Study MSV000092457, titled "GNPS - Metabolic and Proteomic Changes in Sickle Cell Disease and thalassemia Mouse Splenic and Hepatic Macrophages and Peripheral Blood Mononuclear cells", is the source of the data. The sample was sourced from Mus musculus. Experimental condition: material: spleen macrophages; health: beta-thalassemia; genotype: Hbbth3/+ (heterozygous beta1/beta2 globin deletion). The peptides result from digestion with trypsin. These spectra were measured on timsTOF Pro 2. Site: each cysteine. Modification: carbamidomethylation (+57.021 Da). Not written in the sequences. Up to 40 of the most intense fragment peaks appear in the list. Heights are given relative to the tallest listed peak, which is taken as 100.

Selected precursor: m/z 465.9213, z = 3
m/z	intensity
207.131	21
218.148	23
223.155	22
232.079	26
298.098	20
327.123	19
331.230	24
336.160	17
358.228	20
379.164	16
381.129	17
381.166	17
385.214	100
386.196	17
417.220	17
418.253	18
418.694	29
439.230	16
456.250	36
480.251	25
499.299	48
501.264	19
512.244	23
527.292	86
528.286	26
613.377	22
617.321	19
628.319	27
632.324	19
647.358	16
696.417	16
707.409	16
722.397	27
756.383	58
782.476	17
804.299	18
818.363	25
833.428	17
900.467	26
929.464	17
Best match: RVEAALGACHLAK
P(correct): 99%
PTMs: only the fixed ones
Molecular formula: C59H102N20O17S
Intensity explained: 36%
Cleavages seen: 7 of 12
Organism: Mus musculus
Order not shown by the fragments: R1-E3, G7-A8, C9-H10, A12-K13
Marked peaks: 218.148 [y2], 331.230 [y3], 628.319 [y5], 756.383 [y7], 385.214 [b3], 456.250 [b4], 527.292 [b5], 439.230 [b4-NH3]